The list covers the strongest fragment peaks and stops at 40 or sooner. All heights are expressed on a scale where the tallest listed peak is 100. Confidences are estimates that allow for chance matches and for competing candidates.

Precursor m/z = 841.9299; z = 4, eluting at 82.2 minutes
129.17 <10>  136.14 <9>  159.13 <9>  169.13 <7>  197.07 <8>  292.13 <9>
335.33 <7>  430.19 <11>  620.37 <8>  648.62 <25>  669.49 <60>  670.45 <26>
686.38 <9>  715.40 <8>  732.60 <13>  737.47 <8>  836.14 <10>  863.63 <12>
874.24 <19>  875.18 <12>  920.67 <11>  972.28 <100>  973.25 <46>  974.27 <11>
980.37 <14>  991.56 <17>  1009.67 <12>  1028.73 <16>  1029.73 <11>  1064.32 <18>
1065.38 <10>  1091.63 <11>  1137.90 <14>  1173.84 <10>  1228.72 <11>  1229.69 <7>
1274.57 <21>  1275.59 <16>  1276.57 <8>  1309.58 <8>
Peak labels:
m/z 669.49: y6+
m/z 335.33: y6++
m/z 1228.72: y11+
m/z 874.24: y16++
m/z 972.28: y18++ +PV
m/z 648.62: y18+++
m/z 1028.73: y19++ +L
m/z 686.38: y19+++
m/z 1064.32: y20++ +A
m/z 1137.90: y21++ +F
m/z 292.13: b3+ +GSM[+15.9949]
m/z 1091.63: b11+
m/z 1309.58: b13+ +FA
m/z 129.17: y1-H2O+
m/z 430.19: b5-H2O+
m/z 670.45: y6+ isotope
m/z 1229.69: y11+ isotope
Proposed sequence: GSM[+15.9949]VGPFQEAAFALPVSGMDKPVFTDPPVKTK
Match confidence: strong
Modifications: oxidation on M3 | Calculated monoisotopic mass: 3363.6883 Da | Precursor mass error: +0.6 ppm | Intensity explained: 56% | Bond coverage: 8 of 31 | From protein: Peptidyl-prolyl cis-trans isomerase NIMA-interacting 4 (Pin4, Q9CWW6) | Protein positions: 88-119 | Species: Mus musculus | Stretches of unproven order: G1-M3, V4-A11, P15-V16, S17-K21, P22-D26, P27-K32

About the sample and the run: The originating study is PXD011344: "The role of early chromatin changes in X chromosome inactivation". The sample was prepared from Mus musculus. Recorded for this sample: strain: TX1072 female embryonic stem cell line or derived clone; material: embryonic stem cell nuclear extract; extract: anti-FLAG immunoprecipitation, on-bead digest. Digestion enzyme: trypsin. Which instrument and fragmentation? Orbitrap Fusion and HCD. Fragment masses are of low resolution, good to about 0.5 m/z.